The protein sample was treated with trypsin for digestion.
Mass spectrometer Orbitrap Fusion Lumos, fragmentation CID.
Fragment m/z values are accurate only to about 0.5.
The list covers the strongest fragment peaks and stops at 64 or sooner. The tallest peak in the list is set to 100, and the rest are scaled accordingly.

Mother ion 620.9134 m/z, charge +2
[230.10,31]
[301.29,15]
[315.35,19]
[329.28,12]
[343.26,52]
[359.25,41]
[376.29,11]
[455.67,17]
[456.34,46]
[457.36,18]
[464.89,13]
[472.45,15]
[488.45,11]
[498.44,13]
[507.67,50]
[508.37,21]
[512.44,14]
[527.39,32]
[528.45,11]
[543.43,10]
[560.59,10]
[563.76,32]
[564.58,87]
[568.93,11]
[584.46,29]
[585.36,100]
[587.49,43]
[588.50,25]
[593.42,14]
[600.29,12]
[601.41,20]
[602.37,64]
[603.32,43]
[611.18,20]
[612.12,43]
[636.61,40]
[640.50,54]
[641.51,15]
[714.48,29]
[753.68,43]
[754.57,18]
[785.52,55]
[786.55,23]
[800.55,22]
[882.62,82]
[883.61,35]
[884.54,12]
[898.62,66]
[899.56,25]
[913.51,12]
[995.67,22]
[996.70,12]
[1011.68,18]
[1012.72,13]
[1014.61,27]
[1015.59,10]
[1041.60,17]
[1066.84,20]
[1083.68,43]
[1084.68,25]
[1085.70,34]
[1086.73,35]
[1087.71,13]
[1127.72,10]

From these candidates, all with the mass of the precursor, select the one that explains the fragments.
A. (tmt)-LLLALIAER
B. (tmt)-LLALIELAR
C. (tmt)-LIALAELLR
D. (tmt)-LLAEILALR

B
b and y ions with a match: 11 for A, 15 for B, 10 for C and 11 for D.

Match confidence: confident, 99%
Fragment ions: 301.29: y5^2+, 315.35: a1, 343.26: b1, 359.25: y3, 456.34: b2, 457.36: b2 isotope, 488.45: y4, 527.39: b3, 528.45: b3 isotope, 601.41: y5, 612.12: parent-H2O^2+, 640.50: b4, 641.51: b4 isotope, 714.48: y6, 753.68: b5, 754.57: b5 isotope, 785.52: y7, 786.55: y7 isotope, 882.62: b6, 883.61: b6 isotope, 898.62: y8, 899.56: y8 isotope, 995.67: b7, 996.70: b7 isotope, 1066.84: b8